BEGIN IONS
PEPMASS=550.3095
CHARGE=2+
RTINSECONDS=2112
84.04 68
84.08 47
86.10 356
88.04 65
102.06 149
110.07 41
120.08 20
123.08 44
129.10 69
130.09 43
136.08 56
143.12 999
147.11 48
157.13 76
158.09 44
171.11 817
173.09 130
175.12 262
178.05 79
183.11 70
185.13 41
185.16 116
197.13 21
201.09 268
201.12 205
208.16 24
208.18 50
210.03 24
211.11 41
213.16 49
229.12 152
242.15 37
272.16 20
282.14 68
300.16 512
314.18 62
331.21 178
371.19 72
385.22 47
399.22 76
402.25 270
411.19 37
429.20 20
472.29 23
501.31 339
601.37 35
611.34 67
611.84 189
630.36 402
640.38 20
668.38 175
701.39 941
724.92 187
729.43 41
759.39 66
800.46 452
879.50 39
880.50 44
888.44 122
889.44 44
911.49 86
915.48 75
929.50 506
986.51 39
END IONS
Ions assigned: 84.04 immonium E-H2O, 102.06 immonium E, 143.12 a2, 158.09 y1-NH3, 171.11 b2, 173.09 internal AE-CO, 175.12 y1, 201.09 internal AE, 201.12 internal VE-CO, 211.11 internal VE-H2O, 229.12 internal VE, 272.16 a3, 282.14 b3-H2O, 300.16 b3, 331.21 y3, 385.22 y4-NH3, 399.22 b4, 402.25 y4, 429.20 internal EVAE, 501.31 y5, 630.36 y6, 701.39 y7, 800.46 y8, 911.49 y9-H2O, 929.50 y9
Best match: AVEVAEVAGVR
Probability: 99%
Alternatives: nothing close
Formula: C47H82N14O16; Precursor mass error: +1.0 ppm; Bond coverage: 8 of 10; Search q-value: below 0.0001; Taxon: Amycolatopsis mediterranei; Stretches of unproven order: A1-V2, G9-V10

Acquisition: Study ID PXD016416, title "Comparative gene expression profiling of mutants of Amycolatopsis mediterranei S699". Sample source (organism): Amycolatopsis mediterranei S699. Conditions of this sample: material: cells. Protease for the digest: trypsin. The spectra were recorded on Q Exactive.